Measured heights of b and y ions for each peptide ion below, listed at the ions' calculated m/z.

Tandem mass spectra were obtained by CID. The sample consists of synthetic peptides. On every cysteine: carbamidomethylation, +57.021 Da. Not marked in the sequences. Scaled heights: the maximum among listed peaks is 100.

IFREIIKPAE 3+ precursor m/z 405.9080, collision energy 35
148.060 5 = y1
261.160 3 = b2
273.655 2 = b4²⁺
279.168 3 = y5²⁺
316.150 44 = y3
330.197 7 = b5²⁺
335.710 2 = y6²⁺
386.739 3 = b6²⁺
400.232 1 = y7²⁺
444.245 11 = y4
450.787 2 = b7²⁺
478.282 41 = y8²⁺
499.313 2 = b8²⁺
534.832 19 = b9²⁺
546.303 5 = b4
551.816 100 = y9²⁺
557.329 20 = y5
659.388 8 = b5
772.472 4 = b6

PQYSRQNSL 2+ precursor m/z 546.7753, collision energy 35
219.134 3 = y2
226.119 40 = b2
316.661 1 = b5²⁺
380.690 3 = b6²⁺
389.182 13 = b3
437.712 21 = b7²⁺
461.235 2 = y4
476.214 2 = b4
481.228 41 = b8²⁺
498.249 3 = y8²⁺
617.337 6 = y5
632.315 7 = b5
704.369 31 = y6
760.374 8 = b6
867.432 100 = y7
874.417 5 = b7
961.449 1 = b8
995.490 11 = y8

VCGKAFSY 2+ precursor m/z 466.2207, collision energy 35
182.081 16 = y1
223.115 2 = b4²⁺
260.106 30 = b2
269.113 11 = y2
375.684 9 = b7²⁺
416.687 37 = y7²⁺
445.223 4 = b4
516.260 2 = b5
615.314 2 = y5
663.328 14 = b6
672.335 100 = y6
750.360 20 = b7
832.366 15 = y7

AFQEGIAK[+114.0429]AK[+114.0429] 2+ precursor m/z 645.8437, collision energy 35
219.113 6 = b2
261.156 50 = y1
332.193 100 = y2
347.171 11 = b3
472.762 2 = y7²⁺
476.214 20 = b4
480.251 2 = b8²⁺
515.769 3 = b9²⁺
533.235 14 = b5
536.791 33 = y8²⁺
574.331 85 = y3
610.325 16 = y9²⁺
717.357 35 = b7
758.452 20 = y5
815.473 60 = y6
944.516 39 = y7
959.495 70 = b8
1030.532 54 = b9
1072.575 5 = y8

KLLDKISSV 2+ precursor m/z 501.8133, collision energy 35
205.118 10 = y2
242.186 13 = b2
292.150 6 = y3
355.270 11 = b3
356.242 3 = b6²⁺
399.758 7 = b7²⁺
405.234 4 = y4
443.274 20 = b8²⁺
470.297 28 = b4
533.329 18 = y5
598.392 10 = b5
648.356 29 = y6
711.476 21 = b6
761.440 100 = y7
798.508 12 = b7
874.524 88 = y8
885.540 4 = b8

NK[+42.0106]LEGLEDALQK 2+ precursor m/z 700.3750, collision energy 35
275.171 1 = y2
285.156 7 = b2
388.255 2 = y3
398.240 5 = b3
459.293 2 = y4
501.759 3 = y9²⁺
527.282 5 = b4
558.301 1 = y10²⁺
563.293 100 = b10²⁺
574.320 3 = y5
584.304 1 = b5
627.322 3 = b11²⁺
643.354 3 = y11²⁺
816.446 1 = y7
826.430 2 = b7
873.468 9 = y8
941.457 1 = b8
1002.510 10 = y9
1012.495 1 = b9
1115.594 6 = y10
1125.579 5 = b10
1253.637 4 = b11